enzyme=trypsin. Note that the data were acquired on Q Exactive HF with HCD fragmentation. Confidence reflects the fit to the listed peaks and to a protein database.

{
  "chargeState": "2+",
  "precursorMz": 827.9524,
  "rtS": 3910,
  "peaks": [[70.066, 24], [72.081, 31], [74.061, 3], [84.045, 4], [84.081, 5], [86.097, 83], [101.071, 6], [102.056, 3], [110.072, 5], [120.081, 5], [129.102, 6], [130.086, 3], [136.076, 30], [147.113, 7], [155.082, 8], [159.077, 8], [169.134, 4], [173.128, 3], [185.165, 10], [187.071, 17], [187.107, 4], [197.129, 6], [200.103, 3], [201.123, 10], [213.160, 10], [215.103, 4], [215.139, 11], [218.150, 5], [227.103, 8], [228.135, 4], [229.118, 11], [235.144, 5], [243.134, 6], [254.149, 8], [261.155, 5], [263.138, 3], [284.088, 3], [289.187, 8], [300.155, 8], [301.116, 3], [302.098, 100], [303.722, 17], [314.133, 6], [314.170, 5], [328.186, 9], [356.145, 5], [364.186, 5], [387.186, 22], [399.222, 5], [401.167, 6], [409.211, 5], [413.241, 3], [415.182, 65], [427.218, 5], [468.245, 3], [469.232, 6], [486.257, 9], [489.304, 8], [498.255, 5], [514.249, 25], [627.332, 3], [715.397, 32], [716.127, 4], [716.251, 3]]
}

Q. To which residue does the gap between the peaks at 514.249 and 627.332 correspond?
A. The gap is 113.083, which matches leucine or isoleucine (L/I), residue mass 113.084.

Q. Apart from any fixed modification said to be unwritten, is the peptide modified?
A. No, none to report.

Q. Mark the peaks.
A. 70.066 = immonium P; 72.081 = immonium V; 84.045 = immonium E-H2O; 84.081 = immonium K-NH3; 86.097 = immonium L/I; 102.056 = immonium E; 129.102 = y1-H2O; 130.086 = y1-NH3; 147.113 = y1; 159.077 = a2; 185.165 = int. LV-CO; 187.071 = b2; 201.123 = y2-NH3; 213.160 = int. LV; 215.139 = int. IE-CO; 218.150 = y2; 227.103 = int. PE; 229.118 = int. DL; 243.134 = int. IE; 284.088 = b3-H2O; 289.187 = y3; 300.155 = int. ADL; 302.098 = b3; 314.133 = int. PES; 314.170 = int. IEA; 328.186 = int. DLV; 387.186 = a4; 399.222 = int. ADLV; 413.241 = int. VIEA; 415.182 = b4; 427.218 = int. IPES; 486.257 = a5; 489.304 = y5; 498.255 = int. PESLA; 514.249 = b5; 627.332 = b6; 715.397 = y7

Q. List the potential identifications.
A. DADLVIEAIPESLAAK, 99%

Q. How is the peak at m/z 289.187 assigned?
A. Peak m/z 289.187 -> y3: the last 3 residues (AAK), charge 1+.

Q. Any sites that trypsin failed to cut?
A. No, none.

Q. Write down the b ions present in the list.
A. b2, b3, b4, b5 and b6.

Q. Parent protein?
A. 3-hydroxyacyl-CoA dehydrogenase, NAD binding domain protein (FTRO_0030650, A0A3F3GYN3), residues 82 to 97.